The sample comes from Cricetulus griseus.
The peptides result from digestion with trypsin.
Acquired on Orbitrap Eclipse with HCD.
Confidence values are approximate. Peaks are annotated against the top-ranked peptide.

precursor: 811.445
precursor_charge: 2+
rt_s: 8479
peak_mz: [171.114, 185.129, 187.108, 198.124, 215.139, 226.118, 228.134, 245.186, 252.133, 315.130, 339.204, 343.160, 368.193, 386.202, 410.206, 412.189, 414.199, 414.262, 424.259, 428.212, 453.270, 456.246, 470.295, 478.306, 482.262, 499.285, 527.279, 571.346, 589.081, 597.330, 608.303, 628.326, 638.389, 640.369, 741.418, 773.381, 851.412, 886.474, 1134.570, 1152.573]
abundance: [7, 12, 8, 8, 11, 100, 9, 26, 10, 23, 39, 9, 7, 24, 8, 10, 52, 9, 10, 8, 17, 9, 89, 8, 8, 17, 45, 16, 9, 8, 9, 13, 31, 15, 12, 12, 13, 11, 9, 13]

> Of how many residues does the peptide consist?
15 residues long.

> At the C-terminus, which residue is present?
Leucine or isoleucine, i.e. L/I.

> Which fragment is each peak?
* 245.19 = y(2)+
* 470.30 = y(4)+
* 571.35 = y(5)+
* 315.13 = b(4)+
* 414.20 = b(5)+
* 527.28 = b(6)+
* 640.37 = b(7)+
* 741.42 = b(8)+
* 1152.57 = b(11)+
* 453.27 = y(4)-NH3+
* 886.47 = b(9)-H2O+
* 1134.57 = b(11)-H2O+
* 386.20 = a(5)+
* 499.29 = a(6)+
* 198.12 = int. PQ-CO
* 215.14 = int. IT
* 226.12 = int. PQ
* 339.20 = int. PQL
* 343.16 = int. GADV
* 412.19 = int. TYF

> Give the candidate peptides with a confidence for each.
1. AGADVIITYFTPQLL (confidence 99%)